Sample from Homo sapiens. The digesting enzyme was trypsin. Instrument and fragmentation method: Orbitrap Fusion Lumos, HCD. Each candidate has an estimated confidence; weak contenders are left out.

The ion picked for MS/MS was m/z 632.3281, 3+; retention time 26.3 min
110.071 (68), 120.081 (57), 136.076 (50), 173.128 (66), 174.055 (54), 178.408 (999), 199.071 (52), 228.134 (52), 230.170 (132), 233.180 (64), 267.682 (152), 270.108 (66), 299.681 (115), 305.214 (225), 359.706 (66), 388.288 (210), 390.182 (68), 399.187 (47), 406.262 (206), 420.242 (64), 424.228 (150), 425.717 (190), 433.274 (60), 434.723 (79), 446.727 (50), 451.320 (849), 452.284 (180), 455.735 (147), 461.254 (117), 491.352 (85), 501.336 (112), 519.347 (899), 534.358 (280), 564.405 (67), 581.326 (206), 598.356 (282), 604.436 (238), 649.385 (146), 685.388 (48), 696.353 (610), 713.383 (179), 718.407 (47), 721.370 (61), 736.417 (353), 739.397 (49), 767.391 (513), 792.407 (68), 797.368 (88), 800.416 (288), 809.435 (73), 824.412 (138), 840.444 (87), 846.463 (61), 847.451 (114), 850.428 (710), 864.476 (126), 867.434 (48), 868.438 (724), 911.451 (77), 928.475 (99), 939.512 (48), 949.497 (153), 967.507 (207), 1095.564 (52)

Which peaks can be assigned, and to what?
451.320 (y1), 598.356 (y2), 299.681 (y2^2+), 713.383 (y3), 800.416 (y4), 928.475 (y5), 452.284 (b1), 581.326 (b2), 696.353 (b3), 767.391 (b4), 868.438 (b5), 967.507 (b6), 1095.564 (b7), 534.358 (y2-CH4SO), 267.682 (y2-CH4SO^2+), 649.385 (y3-CH4SO), 736.417 (y4-CH4SO), 864.476 (y5-CH4SO), 911.451 (y5-NH3), 455.735 (y5-H2O^2+), 850.428 (b5-H2O), 949.497 (b6-H2O), 739.397 (a4), 840.444 (a5), 939.512 (a6), 228.134 (internal-VQ), 120.081 (immonium F), 305.214 (cleaved tag)

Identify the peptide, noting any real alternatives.
(tmtpro)-FEDATVQSDM(ox)K(tmtpro)
How sure: confident, 99%